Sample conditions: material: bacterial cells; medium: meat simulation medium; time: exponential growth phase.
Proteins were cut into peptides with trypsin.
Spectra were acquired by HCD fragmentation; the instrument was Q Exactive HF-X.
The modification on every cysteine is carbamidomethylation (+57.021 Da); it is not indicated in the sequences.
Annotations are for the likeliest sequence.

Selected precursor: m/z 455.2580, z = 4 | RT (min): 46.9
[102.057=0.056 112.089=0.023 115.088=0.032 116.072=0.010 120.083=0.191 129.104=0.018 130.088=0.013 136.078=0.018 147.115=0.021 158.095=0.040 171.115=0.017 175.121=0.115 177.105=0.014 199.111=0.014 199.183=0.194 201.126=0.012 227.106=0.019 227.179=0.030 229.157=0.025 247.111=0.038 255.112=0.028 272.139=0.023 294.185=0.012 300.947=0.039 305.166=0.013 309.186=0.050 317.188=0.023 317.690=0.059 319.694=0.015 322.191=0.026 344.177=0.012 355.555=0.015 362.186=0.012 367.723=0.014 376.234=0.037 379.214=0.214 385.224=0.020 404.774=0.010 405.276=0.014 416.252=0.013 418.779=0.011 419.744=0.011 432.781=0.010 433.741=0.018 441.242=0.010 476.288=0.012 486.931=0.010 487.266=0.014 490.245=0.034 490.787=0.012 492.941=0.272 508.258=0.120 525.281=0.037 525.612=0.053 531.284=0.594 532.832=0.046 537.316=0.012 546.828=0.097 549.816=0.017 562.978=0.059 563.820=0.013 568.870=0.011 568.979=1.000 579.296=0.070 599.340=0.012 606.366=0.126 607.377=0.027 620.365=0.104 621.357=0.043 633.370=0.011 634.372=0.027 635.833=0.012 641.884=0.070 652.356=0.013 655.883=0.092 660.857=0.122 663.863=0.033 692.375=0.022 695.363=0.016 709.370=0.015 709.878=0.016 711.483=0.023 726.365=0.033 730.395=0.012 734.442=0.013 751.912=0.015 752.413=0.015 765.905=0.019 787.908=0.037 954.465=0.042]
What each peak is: 568.979 [y14+++]; 531.284 [y13+++]; 492.941 [y12+++]; 379.214 [y3+]; 199.183 [a2+]; 120.083 [F immonium]; 660.857 [y11++]; 508.258 [y4+]; 175.121 [y1+]; 620.365 [b10++]; 546.828 [b9++]; 655.883 [b11++]; 579.296 [y5+]; 102.057 [E immonium]; 954.465 [y8+]; 158.095 [y1-NH3+]; 787.908 [y13-NH3++]; 490.245 [y4-H2O+]; 726.365 [y6+]; 227.179 [b2+]; 322.191 [y2+]; 112.089 [R-NH3 immonium]; 272.139 [int DR]; 385.224 [int IDR]; 305.166 [y2-NH3+]; 730.395 [y12-NH3++]; 362.186 [y3-NH3+]; 432.781 [b7++]
Proposed peptide: LIDRPIRPMFAEGFR [near certain, 99%]
PTMs: none; Monoisotopic mass: 1816.9770 Da; Cleavages seen: 11 of 14; Residues the ladder does not order: P5-R7, P8-M9